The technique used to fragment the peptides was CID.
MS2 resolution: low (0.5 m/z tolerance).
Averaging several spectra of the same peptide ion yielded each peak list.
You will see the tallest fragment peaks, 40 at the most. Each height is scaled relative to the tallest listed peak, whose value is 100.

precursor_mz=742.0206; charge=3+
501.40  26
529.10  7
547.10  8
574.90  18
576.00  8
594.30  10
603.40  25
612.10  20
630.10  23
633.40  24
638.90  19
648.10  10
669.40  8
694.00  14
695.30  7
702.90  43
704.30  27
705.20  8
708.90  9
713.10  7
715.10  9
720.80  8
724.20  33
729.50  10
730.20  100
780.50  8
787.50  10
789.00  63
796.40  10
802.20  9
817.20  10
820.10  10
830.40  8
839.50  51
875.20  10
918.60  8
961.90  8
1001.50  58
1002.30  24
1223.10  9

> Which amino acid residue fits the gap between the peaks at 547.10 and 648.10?
The peaks are 101.00 apart, matching threonine (T) with residue mass 101.05.

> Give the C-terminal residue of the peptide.
Lysine, K.

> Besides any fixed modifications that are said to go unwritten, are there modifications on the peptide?
Yes, specifically oxidation on M12 and oxidation on M18.

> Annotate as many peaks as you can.
633.40 = y5; 704.30 = y6 +A; 817.20 = y7 +L; 1001.50 = y9 +PS; 501.40 = y9++; 574.90 = y10++ +M[+15.9949]; 638.90 = y11++ +Q; 702.90 = y12++ +Q; 789.00 = y14++ +TA; 839.50 = y15++ +T; 875.20 = y16++ +A; 961.90 = y18++ +SS; 547.10 = b6; 648.10 = b7 +T; 820.10 = b9 +TA; 612.10 = b12++ +QQM[+15.9949]; 796.40 = b16++; 830.40 = y15-H2O++; 529.10 = b6-H2O; 802.20 = b9-H2O; 603.40 = b12-H2O++; 695.30 = b14-H2O++; 787.50 = b16-H2O++; 918.60 = y17++ or b18++; 705.20 = y6 13C

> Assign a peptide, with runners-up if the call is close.
AETSSATTAQQM[+15.9949]PSLAPM[+15.9949]LEK (0.99)